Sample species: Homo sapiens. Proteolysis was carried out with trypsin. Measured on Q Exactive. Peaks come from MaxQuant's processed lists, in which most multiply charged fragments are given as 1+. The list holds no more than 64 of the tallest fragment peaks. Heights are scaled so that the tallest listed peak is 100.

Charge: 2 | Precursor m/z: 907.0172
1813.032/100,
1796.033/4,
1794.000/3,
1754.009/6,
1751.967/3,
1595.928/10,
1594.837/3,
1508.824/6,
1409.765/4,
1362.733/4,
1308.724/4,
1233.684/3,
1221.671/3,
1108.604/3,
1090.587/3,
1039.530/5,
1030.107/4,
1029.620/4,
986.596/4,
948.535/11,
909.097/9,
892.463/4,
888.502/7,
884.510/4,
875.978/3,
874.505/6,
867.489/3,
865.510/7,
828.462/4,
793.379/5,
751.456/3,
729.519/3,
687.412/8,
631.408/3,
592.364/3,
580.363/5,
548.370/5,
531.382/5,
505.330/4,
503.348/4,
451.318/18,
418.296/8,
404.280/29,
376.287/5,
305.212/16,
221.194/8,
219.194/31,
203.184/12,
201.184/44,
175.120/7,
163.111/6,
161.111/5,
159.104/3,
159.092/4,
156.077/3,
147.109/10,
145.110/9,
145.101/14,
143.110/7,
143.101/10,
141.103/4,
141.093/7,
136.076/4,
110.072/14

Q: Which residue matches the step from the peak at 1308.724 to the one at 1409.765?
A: Taking the difference yields 101.041, in agreement with threonine (T), residue mass 101.048.

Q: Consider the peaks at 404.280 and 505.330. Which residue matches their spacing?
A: The distance between the peaks is 101.050, which fits the residue mass of threonine (T), 101.048.

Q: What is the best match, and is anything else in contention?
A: [+304.2054]-VTSIQDWVQ[+0.9840]K[+304.2054]
ID confidence: confident, 99%

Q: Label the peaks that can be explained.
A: 451.318 y1 +K[+304.2054]; 580.363 y2 +Q[+0.9840]; 865.510 y4 +WV; 1108.604 y6 +QD; 1221.671 y7 +I; 1308.724 y8 +S; 1409.765 y9 +T; 404.280 b1 +[+304.2054]-V; 505.330 b2 +T; 592.364 b3 +S; 948.535 b6 +IQD; 1233.684 b8 +WV; 1362.733 b9 +Q[+0.9840]; 1090.587 y6-H2O; 376.287 a1; 1813.032 p; 159.092 imm(W); 305.212 tag ion

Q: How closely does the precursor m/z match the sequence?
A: Against the calculated m/z of 907.0194, the error is -2.4 ppm.

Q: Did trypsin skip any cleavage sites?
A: No missed sites.